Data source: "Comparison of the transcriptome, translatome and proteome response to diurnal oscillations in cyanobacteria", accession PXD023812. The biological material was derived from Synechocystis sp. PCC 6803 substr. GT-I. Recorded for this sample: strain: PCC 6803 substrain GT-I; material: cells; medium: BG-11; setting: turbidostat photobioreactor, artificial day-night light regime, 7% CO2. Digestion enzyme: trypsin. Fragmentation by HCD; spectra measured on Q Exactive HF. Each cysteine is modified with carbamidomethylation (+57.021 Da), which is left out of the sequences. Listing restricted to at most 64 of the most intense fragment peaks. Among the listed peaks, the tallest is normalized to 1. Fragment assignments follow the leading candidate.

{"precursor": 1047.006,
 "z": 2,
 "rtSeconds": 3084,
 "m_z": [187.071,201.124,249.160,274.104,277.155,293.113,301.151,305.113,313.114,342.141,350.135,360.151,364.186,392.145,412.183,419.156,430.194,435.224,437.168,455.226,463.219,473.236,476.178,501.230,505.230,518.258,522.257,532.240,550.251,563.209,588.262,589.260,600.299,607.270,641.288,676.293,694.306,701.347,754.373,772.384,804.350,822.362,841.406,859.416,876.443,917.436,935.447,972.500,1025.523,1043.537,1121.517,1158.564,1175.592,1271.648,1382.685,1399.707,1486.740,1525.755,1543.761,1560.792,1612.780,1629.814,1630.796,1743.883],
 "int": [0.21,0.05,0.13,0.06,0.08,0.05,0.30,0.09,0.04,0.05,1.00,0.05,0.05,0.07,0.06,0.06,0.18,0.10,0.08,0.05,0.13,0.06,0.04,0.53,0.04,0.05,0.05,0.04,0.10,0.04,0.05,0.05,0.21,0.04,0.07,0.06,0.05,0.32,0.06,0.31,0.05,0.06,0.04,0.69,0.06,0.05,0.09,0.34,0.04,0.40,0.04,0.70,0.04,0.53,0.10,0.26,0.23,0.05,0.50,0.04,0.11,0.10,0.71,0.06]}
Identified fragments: nothing assigned
Best hit: unassigned
Observed mass: 2091.997 Da